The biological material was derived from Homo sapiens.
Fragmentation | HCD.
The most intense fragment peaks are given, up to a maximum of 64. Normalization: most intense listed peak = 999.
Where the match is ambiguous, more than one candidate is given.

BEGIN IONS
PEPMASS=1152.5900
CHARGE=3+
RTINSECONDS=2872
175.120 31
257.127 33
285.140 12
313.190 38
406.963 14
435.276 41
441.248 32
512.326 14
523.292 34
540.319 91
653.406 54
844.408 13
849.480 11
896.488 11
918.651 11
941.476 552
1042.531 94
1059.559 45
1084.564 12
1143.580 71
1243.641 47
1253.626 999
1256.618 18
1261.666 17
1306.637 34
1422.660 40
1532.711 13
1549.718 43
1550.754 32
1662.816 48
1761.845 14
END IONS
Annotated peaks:
- 175.120: y(1)
- 313.190: ALQ internal
- 441.248: ALQQ internal
- 844.408: y(7)
- 941.476: y(8)
- 1042.531: y(9)
- 1143.580: y(10)
- 1306.637: y(11)
- 1532.711: y(13)-NH3
- 1549.718: y(13)
- 1662.816: y(14)
- 1761.845: y(15)
Assignment: (ac)-GSNARC(cam)IALLRALQQVIQDYTTPPNEELSR
Reliability: strong
Molecular formula: C147H243N45O49S
Calculated monoisotopic mass: 3454.7627 Da
Mass error: -4.2 ppm
Source protein: Translation initiation factor eIF2B subunit delta (EIF2B4, Q9UI10)
Residues the ladder does not order: G1-Q15, Q18-D19, P24-S29